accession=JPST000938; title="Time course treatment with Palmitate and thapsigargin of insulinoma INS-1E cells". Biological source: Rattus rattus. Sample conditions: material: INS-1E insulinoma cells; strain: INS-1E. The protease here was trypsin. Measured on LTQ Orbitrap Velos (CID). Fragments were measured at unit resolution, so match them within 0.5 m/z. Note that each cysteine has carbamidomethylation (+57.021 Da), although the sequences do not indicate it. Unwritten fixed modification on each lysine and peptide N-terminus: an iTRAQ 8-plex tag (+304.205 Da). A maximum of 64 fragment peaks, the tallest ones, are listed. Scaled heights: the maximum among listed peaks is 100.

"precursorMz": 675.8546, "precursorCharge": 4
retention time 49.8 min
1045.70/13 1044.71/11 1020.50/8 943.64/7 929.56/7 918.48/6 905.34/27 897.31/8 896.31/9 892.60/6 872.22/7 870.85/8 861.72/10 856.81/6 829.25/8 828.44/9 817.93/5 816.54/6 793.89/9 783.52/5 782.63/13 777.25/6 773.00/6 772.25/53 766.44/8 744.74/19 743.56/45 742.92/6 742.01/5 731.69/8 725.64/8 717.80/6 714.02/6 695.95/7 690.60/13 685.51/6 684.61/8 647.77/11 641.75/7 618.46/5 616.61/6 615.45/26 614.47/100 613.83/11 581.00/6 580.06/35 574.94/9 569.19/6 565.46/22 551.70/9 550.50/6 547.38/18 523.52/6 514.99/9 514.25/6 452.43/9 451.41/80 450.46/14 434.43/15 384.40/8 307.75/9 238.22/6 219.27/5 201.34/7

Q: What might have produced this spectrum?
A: EIDPGTQLYTM(ox)TSSLEYK
Estimated confidence: 99%

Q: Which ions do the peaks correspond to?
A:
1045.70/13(b7) 1044.71/11(unknown) 1020.50/8(unknown) 943.64/7(y5) 929.56/7(unknown) 918.48/6(unknown) 905.34/27(unknown) 897.31/8(unknown) 896.31/9(unknown) 892.60/6(y12^2+) 872.22/7(unknown) 870.85/8(unknown) 861.72/10(unknown) 856.81/6(unknown) 829.25/8(unknown) 828.44/9(y11^2+) 817.93/5(unknown) 816.54/6(b5) 793.89/9(unknown) 783.52/5(unknown) 782.63/13(unknown) 777.25/6(unknown) 773.00/6(unknown) 772.25/53(y10^2+) 766.44/8(unknown) 744.74/19(y3 isotope) 743.56/45(y3) 742.92/6(unknown) 742.01/5(unknown) 731.69/8(unknown) 725.64/8(unknown) 717.80/6(unknown) 714.02/6(unknown) 695.95/7(unknown) 690.60/13(y9^2+) 685.51/6(unknown) 684.61/8(unknown) 647.77/11(unknown) 641.75/7(unknown) 618.46/5(unknown) 616.61/6(unknown) 615.45/26(y2 isotope) 614.47/100(y2) 613.83/11(unknown) 581.00/6(unknown) 580.06/35(b8^2+) 574.94/9(unknown) 569.19/6(unknown) 565.46/22(unknown) 551.70/9(unknown) 550.50/6(unknown) 547.38/18(b2) 523.52/6(unknown) 514.99/9(unknown) 514.25/6(unknown) 452.43/9(y1 isotope) 451.41/80(y1) 450.46/14(unknown) 434.43/15(b1 or y1-17) 384.40/8(unknown) 307.75/9(y2^2+) 238.22/6(unknown) 219.27/5(unknown) 201.34/7(unknown)

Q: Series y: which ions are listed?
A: y1, y2, y3, y5, y9, y10, y11 and y12.